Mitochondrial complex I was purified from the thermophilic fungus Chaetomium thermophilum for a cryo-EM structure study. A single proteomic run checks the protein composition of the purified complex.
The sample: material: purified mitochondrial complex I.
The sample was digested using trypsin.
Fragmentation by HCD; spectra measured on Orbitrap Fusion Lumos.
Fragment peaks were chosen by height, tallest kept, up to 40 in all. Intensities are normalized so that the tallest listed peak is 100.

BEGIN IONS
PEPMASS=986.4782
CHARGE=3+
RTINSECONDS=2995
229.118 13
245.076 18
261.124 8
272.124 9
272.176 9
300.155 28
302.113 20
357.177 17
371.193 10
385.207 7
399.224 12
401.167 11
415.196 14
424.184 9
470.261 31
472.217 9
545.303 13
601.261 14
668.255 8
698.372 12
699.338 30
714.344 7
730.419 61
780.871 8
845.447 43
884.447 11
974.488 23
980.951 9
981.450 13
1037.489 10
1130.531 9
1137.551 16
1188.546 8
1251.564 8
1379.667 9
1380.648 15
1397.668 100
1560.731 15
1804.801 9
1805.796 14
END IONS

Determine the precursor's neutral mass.
2956.413 Da. Working: subtract the proton mass 1.00728 from the m/z, then multiply by 3.

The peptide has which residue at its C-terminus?
K = lysine.

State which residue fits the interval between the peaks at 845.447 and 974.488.
Delta = 129.041; match: glutamate (E) (residue mass 129.043).

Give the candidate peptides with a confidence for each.
AVIDALDWIGVDEYPYYEN[Deamidated]GKGNNIK (99%)

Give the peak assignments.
{"730.419": "y7", "845.447": "y8", "470.261": "b5", "699.338": "y12 2+", "300.155": "internal IDA", "974.488": "y9", "302.113": "internal DW", "245.076": "internal DE", "1137.551": "y10", "1380.648": "y12-NH3", "415.196": "internal LDW", "1805.796": "y15 isotope", "545.303": "y5", "229.118": "internal ID", "981.450": "y17 2+ isotope", "698.372": "b7", "399.224": "b4", "884.447": "b8", "401.167": "internal GVDE", "1037.489": "y18 2+", "272.124": "internal GVD", "980.951": "y17 2+", "1804.801": "y15", "472.217": "internal DWIG", "1130.531": "y19 2+", "424.184": "internal YPY", "668.255": "internal PYYEN[Deamidated]", "780.871": "y13 2+", "261.124": "internal YP", "385.207": "internal IGVD"}

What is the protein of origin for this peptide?
Uncharacterized protein (CTHT_0071830, G0SFR4, Chaetomium thermophilum), residues 191 to 216.